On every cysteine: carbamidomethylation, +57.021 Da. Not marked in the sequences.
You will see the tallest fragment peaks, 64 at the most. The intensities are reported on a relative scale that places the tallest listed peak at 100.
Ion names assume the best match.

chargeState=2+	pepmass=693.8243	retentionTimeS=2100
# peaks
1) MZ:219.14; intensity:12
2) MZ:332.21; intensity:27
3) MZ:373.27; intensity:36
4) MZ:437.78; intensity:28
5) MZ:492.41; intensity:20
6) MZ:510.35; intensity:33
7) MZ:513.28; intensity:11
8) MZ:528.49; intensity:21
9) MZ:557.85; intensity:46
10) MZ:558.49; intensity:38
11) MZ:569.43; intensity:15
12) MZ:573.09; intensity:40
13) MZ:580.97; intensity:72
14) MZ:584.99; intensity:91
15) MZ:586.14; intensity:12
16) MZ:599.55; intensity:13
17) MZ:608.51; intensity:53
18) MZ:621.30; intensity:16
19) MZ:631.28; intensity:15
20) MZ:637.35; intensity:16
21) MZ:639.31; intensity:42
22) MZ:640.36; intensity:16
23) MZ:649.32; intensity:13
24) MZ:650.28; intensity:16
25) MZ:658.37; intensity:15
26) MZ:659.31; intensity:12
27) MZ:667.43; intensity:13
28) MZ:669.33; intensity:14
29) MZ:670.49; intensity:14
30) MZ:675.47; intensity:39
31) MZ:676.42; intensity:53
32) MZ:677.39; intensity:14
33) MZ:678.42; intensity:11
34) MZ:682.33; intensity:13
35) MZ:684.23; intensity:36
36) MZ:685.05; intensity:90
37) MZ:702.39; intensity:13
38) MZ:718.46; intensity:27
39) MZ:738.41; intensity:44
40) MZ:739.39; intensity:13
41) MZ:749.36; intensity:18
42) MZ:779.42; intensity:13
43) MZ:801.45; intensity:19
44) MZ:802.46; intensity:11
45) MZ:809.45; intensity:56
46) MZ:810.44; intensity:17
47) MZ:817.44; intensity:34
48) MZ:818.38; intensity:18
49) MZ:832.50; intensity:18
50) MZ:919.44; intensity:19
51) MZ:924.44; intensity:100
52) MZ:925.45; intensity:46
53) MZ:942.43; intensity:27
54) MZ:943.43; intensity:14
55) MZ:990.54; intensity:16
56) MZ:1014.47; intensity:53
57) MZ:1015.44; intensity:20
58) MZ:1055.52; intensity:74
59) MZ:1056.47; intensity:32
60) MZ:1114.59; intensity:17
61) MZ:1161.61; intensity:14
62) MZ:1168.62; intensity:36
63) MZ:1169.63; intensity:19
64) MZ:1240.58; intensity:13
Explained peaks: 373.27 [y(3) +PEK]; 510.35 [y(4) +H]; 639.31 [y(5) +E]; 738.41 [y(6) +V]; 809.45 [y(7) +A]; 924.44 [y(8) +D]; 1055.52 [y(9) +M]; 528.49 [y(9)²⁺]; 1168.62 [y(10) +L]; 584.99 [y(10)²⁺]; 650.28 [y(11)²⁺ +M]; 219.14 [b(2) +SM]; 332.21 [b(3) +L]; 649.32 [b(6) +MDA]; 1014.47 [b(9) +VEH]; 1240.58 [b(11) +PE]; 631.28 [b(6)-H2O]; 621.30 [y(5)-H2O or a(6)]; 685.05 [p-H2O²⁺]; 640.36 [y(5) 13C]; 739.39 [y(6) 13C]; 810.44 [y(7) 13C]; 925.45 [y(8) 13C]; 1015.44 [b(9) 13C]; 1056.47 [y(9) 13C]; 1169.63 [y(10) 13C]
Hits:
#1 SMLMDAVEHPEK (0.99)
Modified residues: none; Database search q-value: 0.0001; Observed mass: 1385.634 Da; Residues whose order the peaks leave open: P10-E11

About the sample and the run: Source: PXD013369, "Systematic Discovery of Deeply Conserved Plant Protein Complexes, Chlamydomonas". Source organism: Chlamydomonas reinhardtii. Conditions of this sample: run type: fraction series; material: whole cells; fraction: 50. The digesting enzyme was trypsin. Note that fragmentation was by CID. The fragment scans are low resolution (about ±0.5 m/z).